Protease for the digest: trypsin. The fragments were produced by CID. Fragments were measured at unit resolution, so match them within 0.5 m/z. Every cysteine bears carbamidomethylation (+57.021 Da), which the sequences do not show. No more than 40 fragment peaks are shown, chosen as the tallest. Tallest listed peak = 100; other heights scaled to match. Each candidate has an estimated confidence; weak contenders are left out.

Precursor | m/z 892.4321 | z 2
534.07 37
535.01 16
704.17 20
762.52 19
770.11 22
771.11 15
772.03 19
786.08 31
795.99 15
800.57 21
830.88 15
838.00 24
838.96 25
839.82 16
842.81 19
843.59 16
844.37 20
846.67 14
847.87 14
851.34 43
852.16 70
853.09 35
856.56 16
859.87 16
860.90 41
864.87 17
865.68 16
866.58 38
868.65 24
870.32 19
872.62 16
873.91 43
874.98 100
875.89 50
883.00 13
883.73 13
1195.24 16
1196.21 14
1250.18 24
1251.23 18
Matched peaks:
y6	534.07
y8	704.17
y9	851.34
y13	1195.24
y6 M+1	535.01
y13 M+1	1196.21
Sequences that fit:
  AIM[Oxidation]ADAGSSLM[Oxidation]GIGTATGK (prob. 90%)
Modified residues: oxidation on M3 and oxidation on M11
Formula: C72H126N20O28S2
Share of listed intensity explained: 14%
Precursor neutral mass: 1782.850 Da
Order not shown by the fragments: A1-A6, G7-L10, G12-I13, G14-K19